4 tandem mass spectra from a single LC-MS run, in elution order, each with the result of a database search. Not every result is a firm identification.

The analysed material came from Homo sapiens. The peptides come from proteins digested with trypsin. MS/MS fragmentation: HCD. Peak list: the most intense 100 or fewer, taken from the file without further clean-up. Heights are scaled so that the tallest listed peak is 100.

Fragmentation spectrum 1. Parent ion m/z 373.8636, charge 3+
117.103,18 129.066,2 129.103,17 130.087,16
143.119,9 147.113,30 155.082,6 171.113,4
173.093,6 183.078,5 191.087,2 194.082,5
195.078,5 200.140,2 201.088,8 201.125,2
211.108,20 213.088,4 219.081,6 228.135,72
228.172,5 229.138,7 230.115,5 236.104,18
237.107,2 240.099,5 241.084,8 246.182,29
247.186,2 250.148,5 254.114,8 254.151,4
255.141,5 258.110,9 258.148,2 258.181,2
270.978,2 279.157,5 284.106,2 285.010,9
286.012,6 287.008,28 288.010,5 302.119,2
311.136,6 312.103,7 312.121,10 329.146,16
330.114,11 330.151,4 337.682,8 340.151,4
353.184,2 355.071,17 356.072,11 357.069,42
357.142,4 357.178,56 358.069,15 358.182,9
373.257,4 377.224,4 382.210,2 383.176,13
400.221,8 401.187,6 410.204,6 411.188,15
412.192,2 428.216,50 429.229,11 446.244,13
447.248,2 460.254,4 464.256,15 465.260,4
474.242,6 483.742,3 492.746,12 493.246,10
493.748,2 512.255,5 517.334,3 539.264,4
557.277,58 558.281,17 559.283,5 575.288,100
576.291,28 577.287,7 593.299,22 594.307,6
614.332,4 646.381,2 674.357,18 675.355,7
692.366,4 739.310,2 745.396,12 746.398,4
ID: VQEAVESMVK
Estimated probability: 99%
Lower-ranked matches: none close
Fragment ions:
* 129.10 = y1-H2O
* 130.09 = y1-NH3
* 143.12 = internal-AV-CO
* 147.11 = y1
* 171.11 = internal-AV
* 173.09 = internal-EA-CO
* 183.08 = internal-EA-H2O
* 191.09 = internal-SM-CO
* 200.14 = a2
* 201.09 = internal-EA
* 211.11 = b2-NH3
* 219.08 = internal-SM
* 228.14 = b2
* 228.17 = y2-H2O
* 229.14 = b2 iso1
* 230.12 = internal-QE-CO
* 240.10 = internal-QE-H2O
* 246.18 = y2
* 247.19 = y2 iso1
* 255.14 = y7+++
* 258.11 = internal-QE
* 311.14 = internal-QEA-H2O
* 329.15 = internal-QEA
* 330.15 = internal-QEA iso1
* 337.68 = y6-H2O++
* 340.15 = b3-NH3
* 357.18 = b3
* 358.18 = b3 iso1
* 377.22 = y3
* 382.21 = y7++
* 400.22 = a4
* 410.20 = b4-H2O
* 411.19 = b4-NH3
* 412.19 = b4-NH3 iso1
* 428.22 = b4
* 446.24 = y4-H2O
* 447.25 = y4-H2O iso1
* 464.26 = y4
* 465.26 = y4 iso1
* 575.29 = y5-H2O
* 576.29 = y5-H2O iso1
* 593.30 = y5
* 594.31 = y5 iso1
* 674.36 = y6-H2O
* 675.36 = y6-H2O iso1
* 692.37 = y6
* 745.40 = y7-H2O
* 746.40 = y7-H2O iso1

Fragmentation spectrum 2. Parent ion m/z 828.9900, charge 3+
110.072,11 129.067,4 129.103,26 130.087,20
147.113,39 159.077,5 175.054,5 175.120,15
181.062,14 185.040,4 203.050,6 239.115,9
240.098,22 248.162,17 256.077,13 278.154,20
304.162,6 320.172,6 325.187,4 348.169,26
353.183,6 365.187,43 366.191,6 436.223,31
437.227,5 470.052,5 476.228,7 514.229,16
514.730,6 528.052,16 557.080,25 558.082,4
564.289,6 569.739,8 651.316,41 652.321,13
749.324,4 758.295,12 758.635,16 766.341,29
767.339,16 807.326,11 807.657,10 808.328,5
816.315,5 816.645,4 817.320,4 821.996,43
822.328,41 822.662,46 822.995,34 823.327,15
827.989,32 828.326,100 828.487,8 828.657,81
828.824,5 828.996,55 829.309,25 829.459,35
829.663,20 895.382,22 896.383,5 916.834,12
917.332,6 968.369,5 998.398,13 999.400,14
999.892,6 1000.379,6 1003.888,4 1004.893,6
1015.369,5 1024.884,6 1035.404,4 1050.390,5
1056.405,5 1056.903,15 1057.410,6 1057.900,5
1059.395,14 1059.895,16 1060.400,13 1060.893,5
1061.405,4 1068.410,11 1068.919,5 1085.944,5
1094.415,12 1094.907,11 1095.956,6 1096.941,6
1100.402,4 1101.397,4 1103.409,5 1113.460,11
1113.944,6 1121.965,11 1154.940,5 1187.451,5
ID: MQ[Deamidated]GLMFRC[Carbamidomethyl]SASC[Carbamidomethyl]C[Carbamidomethyl]EDSQASMK
Estimated probability: 50%
Lower-ranked matches: MQGLMFRC[Carbamidomethyl]SASC[Carbamidomethyl]C[Carbamidomethyl]EDSQASMK picked at isotope +1 [40%]
Fragment ions for the leading candidate:
* 129.10 = y1-H2O
* 130.09 = y1-NH3
* 147.11 = y1
* 278.15 = y2
* 365.19 = y3
* 366.19 = y3 iso1
* 436.22 = y4
* 437.23 = y4 iso1
* 564.29 = y5
* 651.32 = y6
* 652.32 = y6 iso1
* 766.34 = y7
* 767.34 = y7 iso1
* 829.00 = precursor+++
* 895.38 = y8
* 896.38 = y8 iso1

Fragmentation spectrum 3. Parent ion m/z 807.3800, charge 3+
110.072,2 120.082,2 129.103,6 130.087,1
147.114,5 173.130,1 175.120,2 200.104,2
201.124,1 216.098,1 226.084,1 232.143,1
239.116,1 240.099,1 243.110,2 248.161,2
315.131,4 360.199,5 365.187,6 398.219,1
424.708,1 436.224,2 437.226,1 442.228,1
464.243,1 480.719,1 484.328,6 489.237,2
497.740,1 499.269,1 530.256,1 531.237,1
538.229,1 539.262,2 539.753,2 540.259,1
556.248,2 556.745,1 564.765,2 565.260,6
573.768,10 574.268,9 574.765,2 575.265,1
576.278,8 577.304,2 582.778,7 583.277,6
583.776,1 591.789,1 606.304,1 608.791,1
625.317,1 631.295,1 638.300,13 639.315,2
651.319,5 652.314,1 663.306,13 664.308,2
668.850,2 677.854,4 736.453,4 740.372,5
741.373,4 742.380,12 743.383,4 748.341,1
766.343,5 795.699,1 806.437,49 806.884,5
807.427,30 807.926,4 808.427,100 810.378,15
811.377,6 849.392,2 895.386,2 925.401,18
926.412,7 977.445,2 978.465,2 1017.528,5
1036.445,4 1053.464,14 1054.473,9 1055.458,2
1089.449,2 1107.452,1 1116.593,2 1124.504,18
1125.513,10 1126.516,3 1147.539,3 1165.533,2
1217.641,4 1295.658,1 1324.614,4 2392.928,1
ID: QNTLGHNTQTSIAQDFSSEQGR picked at isotope +1
Estimated probability: 65%
Lower-ranked matches: QNTLGHN[Deamidated]TQTSIAQDFSSEQGR [20%]
Fragment ions for the leading candidate:
* 110.07 = immonium H
* 120.08 = immonium F
* 173.13 = internal-SI-CO
* 175.12 = y1
* 200.10 = internal-AQ
* 201.12 = internal-SI
* 216.10 = internal-NT
* 226.08 = b2-NH3
* 232.14 = y2
* 243.11 = b2
* 315.13 = internal-AQD
* 360.20 = y3
* 424.71 = b8-H2O++
* 489.24 = y4
* 497.74 = b9++
* 539.26 = b10-H2O++
* 539.75 = b10-NH3++
* 540.26 = b10-NH3++ iso1
* 576.28 = y5
* 582.78 = b11-H2O++
* 583.28 = b11-H2O++ iso1
* 583.78 = b11-H2O++ iso2
* 591.79 = b11++
* 639.32 = b12-H2O++
* 651.32 = b6
* 663.31 = y6
* 664.31 = y6 iso1
* 748.34 = b7-NH3
* 810.38 = y7
* 811.38 = y7 iso1
* 849.39 = b8-NH3
* 925.40 = y8
* 926.41 = y8 iso1
* 977.45 = b9-NH3
* 1036.45 = y9-NH3
* 1053.46 = y9
* 1054.47 = y9 iso1
* 1107.45 = y10-NH3
* 1124.50 = y10
* 1125.51 = y10 iso1
* 1126.52 = y10 iso2
* 1165.53 = b11-NH3
* 1295.66 = b12
* 1324.61 = y12

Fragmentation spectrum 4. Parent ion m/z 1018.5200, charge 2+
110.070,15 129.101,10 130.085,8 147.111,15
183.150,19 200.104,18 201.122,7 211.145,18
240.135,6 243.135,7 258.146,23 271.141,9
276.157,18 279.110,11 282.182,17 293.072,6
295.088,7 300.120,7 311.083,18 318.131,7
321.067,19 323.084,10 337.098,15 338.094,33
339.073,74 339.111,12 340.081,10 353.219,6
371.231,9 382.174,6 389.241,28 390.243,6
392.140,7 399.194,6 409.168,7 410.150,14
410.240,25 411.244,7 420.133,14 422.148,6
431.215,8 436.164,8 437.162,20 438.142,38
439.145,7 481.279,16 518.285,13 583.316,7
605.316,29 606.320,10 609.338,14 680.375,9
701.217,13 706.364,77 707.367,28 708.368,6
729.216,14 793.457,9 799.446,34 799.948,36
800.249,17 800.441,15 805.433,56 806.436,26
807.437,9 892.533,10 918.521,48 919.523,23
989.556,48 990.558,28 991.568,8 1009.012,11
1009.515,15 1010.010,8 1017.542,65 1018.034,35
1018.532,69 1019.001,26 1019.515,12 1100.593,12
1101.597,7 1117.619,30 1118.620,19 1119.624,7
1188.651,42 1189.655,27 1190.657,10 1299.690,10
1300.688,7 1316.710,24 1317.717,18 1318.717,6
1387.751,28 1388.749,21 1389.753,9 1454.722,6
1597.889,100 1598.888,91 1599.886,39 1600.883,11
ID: [Acetyl]-C[Carbamidomethyl]HVPLAQAQALVTSELEK
Estimated probability: 90%
Lower-ranked matches: none close
Fragment ions:
* 110.07 = immonium H
* 130.09 = y1-NH3
* 147.11 = y1
* 183.15 = internal-PL-CO
* 200.10 = internal-AQ
* 211.15 = internal-PL
* 243.14 = internal-EL
* 258.15 = y2-H2O
* 271.14 = internal-AQA
* 276.16 = y2
* 282.18 = internal-PLA
* 300.12 = internal-TSE-H2O
* 318.13 = internal-TSE
* 371.23 = y3-H2O
* 389.24 = y3
* 390.24 = y3 iso1
* 410.24 = internal-PLAQ
* 411.24 = internal-PLAQ iso1
* 431.22 = internal-TSEL
* 481.28 = internal-PLAQA
* 518.29 = y4
* 605.32 = y5
* 606.32 = y5 iso1
* 609.34 = internal-PLAQAQ
* 706.36 = y6
* 707.37 = y6 iso1
* 708.37 = y6 iso2
* 799.45 = y15++
* 799.95 = y15++ iso1
* 805.43 = y7
* 806.44 = y7 iso1
* 807.44 = y7 iso2
* 918.52 = y8
* 919.52 = y8 iso1
* 989.56 = y9
* 990.56 = y9 iso1
* 991.57 = y9 iso2
* 1018.53 = precursor++
* 1100.59 = y10-NH3
* 1101.60 = y10-NH3 iso1
* 1117.62 = y10
* 1118.62 = y10 iso1
* 1119.62 = y10 iso2
* 1188.65 = y11
* 1189.66 = y11 iso1
* 1190.66 = y11 iso2
* 1299.69 = y12-NH3
* 1300.69 = y12-NH3 iso1
* 1316.71 = y12
* 1317.72 = y12 iso1
* 1318.72 = y12 iso2
* 1387.75 = y13
* 1388.75 = y13 iso1
* 1389.75 = y13 iso2
* 1597.89 = y15
* 1598.89 = y15 iso1
* 1599.89 = y15 iso2
* 1600.88 = y15 iso3